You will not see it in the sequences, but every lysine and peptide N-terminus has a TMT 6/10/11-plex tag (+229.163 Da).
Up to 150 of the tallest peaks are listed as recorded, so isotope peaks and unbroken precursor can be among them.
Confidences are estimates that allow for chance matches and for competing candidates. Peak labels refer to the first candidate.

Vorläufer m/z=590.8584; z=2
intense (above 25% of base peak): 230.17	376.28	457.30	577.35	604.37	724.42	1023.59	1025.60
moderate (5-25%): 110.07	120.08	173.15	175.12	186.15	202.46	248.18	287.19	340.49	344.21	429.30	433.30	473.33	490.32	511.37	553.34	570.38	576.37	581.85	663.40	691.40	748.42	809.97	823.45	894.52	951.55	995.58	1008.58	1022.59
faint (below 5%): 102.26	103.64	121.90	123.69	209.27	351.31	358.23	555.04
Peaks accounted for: 376.28: y1 +K, 433.30: y2 +G, 490.32: y3 +G, 577.35: y4 +S, 724.42: y5 +F, 894.52: y7 +GL, 287.19: b1 +G, 344.21: b2 +G, 457.30: b3 +L, 604.37: b4 +F, 691.40: b5 +S, 748.42: b6 +G, 429.30: a3, 576.37: a4, 663.40: a5, 581.85: precursor-H2O(2+), 120.08: Imm-F, 230.17: cleaved tag
Plausible peptides:
* GGLFSGGK | high, 99%
Modifications: only the fixed ones
Elemental formula: C48[13C]8H91N11[15N]2O14
Error: +0.4 ppm
Backbone bonds with an ion: 7 of 7
Precursor neutral mass: 1179.702 Da

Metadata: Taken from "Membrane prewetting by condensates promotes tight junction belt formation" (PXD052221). Organism(s): Canis lupus familiaris. Sample conditions: strain: MDCK-II. Digestion of the proteins employed trypsin. The instrument used was Orbitrap Fusion Lumos.